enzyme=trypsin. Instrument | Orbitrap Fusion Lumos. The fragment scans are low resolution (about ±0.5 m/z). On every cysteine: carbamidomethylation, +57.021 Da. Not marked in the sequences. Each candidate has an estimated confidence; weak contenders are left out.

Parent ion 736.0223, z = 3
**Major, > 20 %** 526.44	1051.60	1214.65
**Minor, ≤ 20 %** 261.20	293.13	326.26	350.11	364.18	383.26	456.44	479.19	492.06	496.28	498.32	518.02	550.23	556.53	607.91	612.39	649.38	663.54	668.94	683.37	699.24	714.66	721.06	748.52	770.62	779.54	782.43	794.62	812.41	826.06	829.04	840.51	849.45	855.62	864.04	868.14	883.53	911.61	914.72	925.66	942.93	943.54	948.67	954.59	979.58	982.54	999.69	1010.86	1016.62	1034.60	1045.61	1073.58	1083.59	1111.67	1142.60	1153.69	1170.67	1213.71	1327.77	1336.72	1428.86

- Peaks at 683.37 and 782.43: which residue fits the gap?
  That is a gap of 99.06, so it matches valine (V) (residue mass 99.07).

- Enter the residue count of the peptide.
  Residues: 19.

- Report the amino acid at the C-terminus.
  Arginine (R).

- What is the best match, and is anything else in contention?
  DAYEAVETIYPATVANWHR (very high, 99%)

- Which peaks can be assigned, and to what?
  350.11 -> b3, 479.19 -> b4, 498.32 -> y3, 526.44 -> y9++, 550.23 -> b5, 607.91 -> y10++, 612.39 -> y4, 649.38 -> b6, 683.37 -> y5, 779.54 -> y13++, 782.43 -> y6, 829.04 -> y14++, 883.53 -> y7, 954.59 -> y8, 1016.62 -> b18++, 1034.60 -> y9-NH3, 1051.60 -> y9, 1214.65 -> y10, 1327.77 -> y11, 1428.86 -> y12